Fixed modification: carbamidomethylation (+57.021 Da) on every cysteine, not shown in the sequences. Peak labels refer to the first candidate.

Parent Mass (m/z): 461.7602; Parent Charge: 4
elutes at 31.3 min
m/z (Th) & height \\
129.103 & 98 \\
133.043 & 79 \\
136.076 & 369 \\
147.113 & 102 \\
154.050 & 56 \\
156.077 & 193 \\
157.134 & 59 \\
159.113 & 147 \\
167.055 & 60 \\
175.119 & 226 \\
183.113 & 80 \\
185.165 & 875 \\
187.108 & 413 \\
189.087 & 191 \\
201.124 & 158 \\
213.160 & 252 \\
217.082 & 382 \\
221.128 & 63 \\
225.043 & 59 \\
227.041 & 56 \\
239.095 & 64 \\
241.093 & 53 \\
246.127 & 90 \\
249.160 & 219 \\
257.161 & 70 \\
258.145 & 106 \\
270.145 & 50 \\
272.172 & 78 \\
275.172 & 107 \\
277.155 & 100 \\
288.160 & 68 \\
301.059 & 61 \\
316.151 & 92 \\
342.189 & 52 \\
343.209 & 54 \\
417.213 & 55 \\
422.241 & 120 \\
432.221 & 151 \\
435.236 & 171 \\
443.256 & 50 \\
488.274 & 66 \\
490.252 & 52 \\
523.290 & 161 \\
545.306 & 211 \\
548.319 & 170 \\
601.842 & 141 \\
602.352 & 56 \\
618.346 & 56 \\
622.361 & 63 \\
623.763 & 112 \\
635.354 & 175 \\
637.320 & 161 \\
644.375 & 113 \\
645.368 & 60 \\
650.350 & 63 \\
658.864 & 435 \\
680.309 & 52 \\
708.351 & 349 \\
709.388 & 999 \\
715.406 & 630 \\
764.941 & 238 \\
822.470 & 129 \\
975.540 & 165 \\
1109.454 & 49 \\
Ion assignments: a2 = 159.113, y1 = 175.119, b2 = 187.108, a3 = 288.160, b3 = 316.151, internal-NAR = 342.189, y4 = 432.221, y9++ = 488.274, b10-H2O++ = 523.290, y5 = 545.306, y11++ = 601.842, y6 = 644.375, y12++ = 658.864, y13++ = 715.406, y14++ = 764.941, y9 = 975.540
Match: VSEVLNARPPHVIGAER
Match confidence: 99%
Other contenders: n/a
Modified residues: none
Theoretical neutral mass: 1843.0064 Da
Explained intensity: 32%
Residues whose order the peaks leave open: V1-S2, A7-R8, P9-H11, G14-E16

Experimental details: The digestion used trypsin. Fragmentation = HCD.